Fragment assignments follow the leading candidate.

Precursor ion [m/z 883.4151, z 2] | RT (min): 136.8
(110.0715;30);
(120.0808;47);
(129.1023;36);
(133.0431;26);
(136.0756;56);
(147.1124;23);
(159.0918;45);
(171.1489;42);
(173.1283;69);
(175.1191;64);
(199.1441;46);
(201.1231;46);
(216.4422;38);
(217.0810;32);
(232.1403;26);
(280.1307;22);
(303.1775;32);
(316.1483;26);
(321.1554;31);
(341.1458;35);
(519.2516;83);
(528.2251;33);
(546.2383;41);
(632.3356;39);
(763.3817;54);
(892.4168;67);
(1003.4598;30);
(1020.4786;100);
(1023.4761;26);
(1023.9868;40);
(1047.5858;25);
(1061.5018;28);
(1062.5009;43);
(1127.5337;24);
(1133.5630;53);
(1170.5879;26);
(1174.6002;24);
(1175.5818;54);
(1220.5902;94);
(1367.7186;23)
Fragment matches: 175.1191 [y1 +R] | 303.1775 [y2 +Q] | 519.2516 [y4 +SE] | 632.3356 [y5 +I] | 763.3817 [y6 +M] | 892.4168 [y7 +E] | 1020.4786 [y8 +Q] | 1133.5630 [y9 +L] | 1220.5902 [y10 +S] | 201.1231 [b2 +SL] | 316.1483 [b3 +D] | 546.2383 [b5 +TE] | 1003.4598 [b9] | 528.2251 [b5-H2O] | 173.1283 [a2] | 217.0810 [int. DT]
Interpretation: SLDTESLQEMISEQR
Certainty: 99%
Mods: none | Calculated mass: 1764.8200 Da | Share of listed intensity explained: 51% | Cleavages seen: 11 of 14 | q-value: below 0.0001 | Taxon: Homo sapiens | Order taken from the database: S1-L2, T4-E5, S12-E13

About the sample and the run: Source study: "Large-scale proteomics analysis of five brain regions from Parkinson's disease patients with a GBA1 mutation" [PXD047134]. Species sampled: Homo sapiens. Sample details: material: brain tissue; clinical group: idiopathic Parkinson's disease. Digest: trypsin. How were the spectra acquired? On Q Exactive HF, using HCD.